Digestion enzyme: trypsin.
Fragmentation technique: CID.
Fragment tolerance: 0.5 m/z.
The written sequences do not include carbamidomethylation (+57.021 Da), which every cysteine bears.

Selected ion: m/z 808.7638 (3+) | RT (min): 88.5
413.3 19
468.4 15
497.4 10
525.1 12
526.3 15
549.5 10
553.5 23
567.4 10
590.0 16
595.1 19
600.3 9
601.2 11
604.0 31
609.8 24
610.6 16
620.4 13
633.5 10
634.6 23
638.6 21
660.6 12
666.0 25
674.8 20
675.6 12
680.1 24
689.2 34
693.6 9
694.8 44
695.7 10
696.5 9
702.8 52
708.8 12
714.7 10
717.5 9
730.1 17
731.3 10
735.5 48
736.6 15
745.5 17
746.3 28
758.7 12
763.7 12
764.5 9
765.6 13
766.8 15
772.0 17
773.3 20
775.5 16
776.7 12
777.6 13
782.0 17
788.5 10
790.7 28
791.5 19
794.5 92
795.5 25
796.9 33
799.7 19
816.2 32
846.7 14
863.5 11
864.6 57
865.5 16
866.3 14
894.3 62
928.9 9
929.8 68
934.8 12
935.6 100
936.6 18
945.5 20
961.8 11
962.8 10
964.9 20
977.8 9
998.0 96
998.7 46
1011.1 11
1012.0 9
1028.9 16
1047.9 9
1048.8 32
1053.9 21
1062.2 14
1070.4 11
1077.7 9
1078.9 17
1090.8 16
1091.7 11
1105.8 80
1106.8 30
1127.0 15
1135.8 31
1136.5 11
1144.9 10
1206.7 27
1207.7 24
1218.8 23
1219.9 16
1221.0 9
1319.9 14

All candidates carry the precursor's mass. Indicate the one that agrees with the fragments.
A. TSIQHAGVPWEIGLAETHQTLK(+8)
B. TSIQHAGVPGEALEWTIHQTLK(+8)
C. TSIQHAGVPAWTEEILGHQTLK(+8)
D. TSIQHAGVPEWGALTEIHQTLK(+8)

Answer: A
Count of matched b and y ions: 33 for A, 19 for B, 17 for C and 23 for D.

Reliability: firm
Ions assigned: 497.4 y4, 567.4 b5, 604.0 b11++, 620.4 b6-H2O or y17+++, 634.6 y5, 660.6 b12++, 674.8 y12++, 689.2 b13++, 735.5 y6, 736.6 y6 isotope, 745.5 b14++, 794.5 b8, 795.5 b8 isotope, 816.2 y14++, 864.6 y7, 894.3 y16++, 929.8 y17++, 935.6 y8, 936.6 y8 isotope, 964.9 b18++, 998.0 y18++, 1028.9 b19++, 1048.8 y9, 1062.2 y19++, 1077.7 b10, 1105.8 y10, 1106.8 y10 isotope, 1135.8 b21++, 1206.7 b11, 1207.7 b11 isotope, 1218.8 y11, 1219.9 y11 isotope, 1319.9 b12